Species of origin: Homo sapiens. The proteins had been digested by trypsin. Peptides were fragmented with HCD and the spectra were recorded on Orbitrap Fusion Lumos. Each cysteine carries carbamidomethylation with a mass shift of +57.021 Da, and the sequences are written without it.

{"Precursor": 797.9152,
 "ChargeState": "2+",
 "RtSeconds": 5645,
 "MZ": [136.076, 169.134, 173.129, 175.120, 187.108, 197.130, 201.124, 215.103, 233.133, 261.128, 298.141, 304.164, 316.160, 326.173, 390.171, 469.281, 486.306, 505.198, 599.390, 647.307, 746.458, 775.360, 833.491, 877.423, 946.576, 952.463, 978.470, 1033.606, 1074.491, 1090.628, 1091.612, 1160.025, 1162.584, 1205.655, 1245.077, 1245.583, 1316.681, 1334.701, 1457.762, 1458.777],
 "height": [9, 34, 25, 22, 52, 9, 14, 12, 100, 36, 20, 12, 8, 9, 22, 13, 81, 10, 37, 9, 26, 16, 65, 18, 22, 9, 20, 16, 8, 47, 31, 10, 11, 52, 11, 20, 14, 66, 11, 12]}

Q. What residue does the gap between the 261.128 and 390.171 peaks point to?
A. Between the peaks lies a gap of 129.043, matching glutamate (E), for which the residue mass is 129.043.

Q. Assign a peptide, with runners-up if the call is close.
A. M[+15.9949]IEN[+0.9840]GSLSFLPTLR
ID confidence: 0.99

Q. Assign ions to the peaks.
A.
173.129 int(SL-28)
175.120 y1
197.130 b2-64
201.124 int(SL)
233.133 a2
261.128 b2
326.173 b3-64
390.171 b3
469.281 y4-17
486.306 y4
505.198 b4
599.390 y5
746.458 y6
833.491 y7
946.576 y8
1033.606 y9
1090.628 y10
1205.655 y11
1316.681 y12-18
1334.701 y12

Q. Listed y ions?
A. y1, y4, y5, y6, y7, y8, y9, y10, y11 and y12.